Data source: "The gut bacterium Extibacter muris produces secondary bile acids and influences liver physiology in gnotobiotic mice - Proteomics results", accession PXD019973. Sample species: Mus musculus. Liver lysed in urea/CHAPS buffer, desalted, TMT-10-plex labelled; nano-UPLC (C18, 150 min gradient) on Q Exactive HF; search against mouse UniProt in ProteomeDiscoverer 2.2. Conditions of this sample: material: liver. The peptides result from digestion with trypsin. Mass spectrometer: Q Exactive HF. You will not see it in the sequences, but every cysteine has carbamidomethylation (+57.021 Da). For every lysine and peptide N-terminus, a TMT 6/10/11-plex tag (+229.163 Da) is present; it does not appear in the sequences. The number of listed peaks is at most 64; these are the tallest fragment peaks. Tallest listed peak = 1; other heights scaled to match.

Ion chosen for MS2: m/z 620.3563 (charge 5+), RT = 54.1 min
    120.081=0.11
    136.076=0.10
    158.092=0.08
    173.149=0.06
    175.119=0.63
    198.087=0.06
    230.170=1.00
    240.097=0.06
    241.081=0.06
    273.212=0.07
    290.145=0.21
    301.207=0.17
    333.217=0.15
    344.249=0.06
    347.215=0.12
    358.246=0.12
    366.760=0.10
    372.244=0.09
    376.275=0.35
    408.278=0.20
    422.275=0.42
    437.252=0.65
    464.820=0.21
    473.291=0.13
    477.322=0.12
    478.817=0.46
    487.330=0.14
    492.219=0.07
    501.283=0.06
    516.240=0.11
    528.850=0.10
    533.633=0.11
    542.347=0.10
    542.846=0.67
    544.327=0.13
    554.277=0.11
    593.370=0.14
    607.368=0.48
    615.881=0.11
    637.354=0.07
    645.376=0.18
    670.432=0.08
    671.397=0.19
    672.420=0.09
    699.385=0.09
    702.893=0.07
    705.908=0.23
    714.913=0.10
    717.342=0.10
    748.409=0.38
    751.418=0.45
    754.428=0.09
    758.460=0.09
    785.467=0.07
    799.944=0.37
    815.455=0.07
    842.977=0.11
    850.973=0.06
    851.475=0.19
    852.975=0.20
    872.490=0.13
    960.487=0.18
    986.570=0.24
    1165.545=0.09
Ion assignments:
m/z 230.170: whole tag
m/z 542.846: b5++
m/z 175.119: y1+
m/z 607.368: b6++
m/z 478.817: b4++
m/z 751.418: y11++
m/z 422.275: b3++
m/z 748.409: y6+
m/z 799.944: y12++
m/z 705.908: b8-H2O++
m/z 671.397: b7++
m/z 851.475: int. PPSKPD
m/z 960.487: y8+
m/z 358.246: b2++
m/z 533.633: y12+++
m/z 120.081: immonium F
m/z 714.913: b8++
m/z 542.347: int. PSK
m/z 754.428: int. PSKPD
m/z 158.092: y1-NH3+
m/z 702.893: y10++
m/z 501.283: y11+++
Hits:
1. KQQLQEQSAPPSKPDGQLQFR [0.99]
Mods: only the fixed ones
Molecular formula: C128[13C]12H228N35[15N]3O40
Theoretical neutral mass: 3096.7289 Da
Precursor mass error: +5.2 ppm
Cleavages seen: 13 of 20
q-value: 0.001
Organism: Mus musculus
Measured neutral mass: 3096.745 Da
Probably mixed in: IVLDSDAAEYGGHQR (3+), giving y5+ 554.277, b4+ 670.432, y6+ 717.342, b6+ 872.490